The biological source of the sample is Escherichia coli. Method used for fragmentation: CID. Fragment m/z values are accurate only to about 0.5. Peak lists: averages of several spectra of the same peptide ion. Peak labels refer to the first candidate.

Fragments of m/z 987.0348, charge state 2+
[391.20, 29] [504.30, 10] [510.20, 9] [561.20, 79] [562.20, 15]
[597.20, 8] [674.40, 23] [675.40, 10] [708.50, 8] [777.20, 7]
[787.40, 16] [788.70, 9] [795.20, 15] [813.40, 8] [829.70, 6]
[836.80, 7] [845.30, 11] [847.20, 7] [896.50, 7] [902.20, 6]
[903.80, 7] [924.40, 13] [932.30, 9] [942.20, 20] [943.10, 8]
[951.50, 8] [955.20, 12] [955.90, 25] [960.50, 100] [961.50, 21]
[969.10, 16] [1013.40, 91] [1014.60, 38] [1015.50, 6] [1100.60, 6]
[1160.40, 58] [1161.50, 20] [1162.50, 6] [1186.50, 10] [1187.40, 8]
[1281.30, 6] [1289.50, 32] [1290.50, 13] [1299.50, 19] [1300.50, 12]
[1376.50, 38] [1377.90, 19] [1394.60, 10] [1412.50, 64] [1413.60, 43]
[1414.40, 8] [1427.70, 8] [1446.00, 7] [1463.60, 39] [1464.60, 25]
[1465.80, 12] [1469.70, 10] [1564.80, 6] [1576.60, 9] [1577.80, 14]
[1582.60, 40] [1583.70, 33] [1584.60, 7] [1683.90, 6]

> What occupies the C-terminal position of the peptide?
Arginine [R].

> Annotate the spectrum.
[(391.20, "y3"), (504.30, "y4"), (510.20, "b5"), (561.20, "y5"), (562.20, "y5 13C"), (597.20, "b6"), (674.40, "y6"), (675.40, "y6 13C"), (787.40, "y7"), (788.70, "y14(2+)"), (795.20, "b8-18"), (813.40, "b8"), (845.30, "y15(2+)"), (902.20, "y16(2+)"), (960.50, "b9"), (961.50, "b9 13C"), (1013.40, "y9"), (1014.60, "y9 13C"), (1160.40, "y10"), (1161.50, "y10 13C"), (1186.50, "b11"), (1187.40, "b11 13C"), (1289.50, "y11"), (1290.50, "y11 13C"), (1299.50, "b12"), (1300.50, "b12 13C"), (1376.50, "y12"), (1394.60, "b13-18"), (1412.50, "b13"), (1413.60, "b13 13C"), (1463.60, "y13"), (1464.60, "y13 13C"), (1469.70, "b14"), (1564.80, "b15-18"), (1576.60, "y14"), (1582.60, "b15"), (1583.70, "b15 13C"), (1683.90, "b16")]

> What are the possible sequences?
{"GIIIISSEM(ox)PELLGITDR": 0.99}

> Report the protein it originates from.
Galactose/methyl galactoside import ATP-binding protein MglA (mglA, P0AAG8), residues 458 to 475.

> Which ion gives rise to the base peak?
Peak m/z 960.50 -> b9: the first 9 residues (GIIIISSEM), charge 1+.

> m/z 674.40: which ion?
That peak, m/z 674.40, is y6: the last 6 residues (LGITDR), charge 1+.

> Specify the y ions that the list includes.
y3, y4, y5, y6, y7, y9, y10, y11, y12, y13, y14, y15 and y16.